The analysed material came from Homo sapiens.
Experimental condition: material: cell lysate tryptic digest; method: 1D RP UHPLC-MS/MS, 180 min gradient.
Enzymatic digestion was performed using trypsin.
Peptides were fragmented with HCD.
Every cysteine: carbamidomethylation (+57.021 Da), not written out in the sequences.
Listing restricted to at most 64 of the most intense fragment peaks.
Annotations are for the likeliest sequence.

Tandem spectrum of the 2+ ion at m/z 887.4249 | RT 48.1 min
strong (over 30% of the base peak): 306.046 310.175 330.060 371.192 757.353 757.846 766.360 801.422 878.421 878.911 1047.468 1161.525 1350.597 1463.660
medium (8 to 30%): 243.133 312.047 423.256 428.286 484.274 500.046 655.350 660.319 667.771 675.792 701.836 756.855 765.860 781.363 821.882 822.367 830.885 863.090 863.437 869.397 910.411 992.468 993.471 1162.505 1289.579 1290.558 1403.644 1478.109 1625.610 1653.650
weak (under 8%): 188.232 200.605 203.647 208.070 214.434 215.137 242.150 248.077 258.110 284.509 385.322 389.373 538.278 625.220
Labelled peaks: a2 at 215.137, internal-QL at 242.150, b2 at 243.133, y2 at 310.175, b3 at 371.192, y3 at 423.256, b4 at 484.274, y4 at 538.278, b11(2+) at 675.792, y11(2+) at 701.836, y12-H2O(2+) at 756.855, y12-NH3(2+) at 757.353, y12(2+) at 765.860, y12(2+)+i at 766.360, y6 at 781.363, y13-NH3(2+) at 821.882, b7 at 863.437, p-NH3(2+) at 878.421, y7 at 910.411, b8 at 992.468, b8+i at 993.471, y8 at 1047.468, y9 at 1161.525, y10 at 1289.579, b11 at 1350.597, b12 at 1463.660
Suggested sequence: IEQLQNHENEDIYK picked at isotope +1 (90%)
PTMs: none
Molecular formula: C76H117N21O28
Monoisotopic mass: 1771.8377 Da
Source protein: Importin subunit alpha-3 (KPNA4, O00629)
Location: 462-475
Taxon: Homo sapiens
Neutral mass: 1772.835 Da (M+1 peak)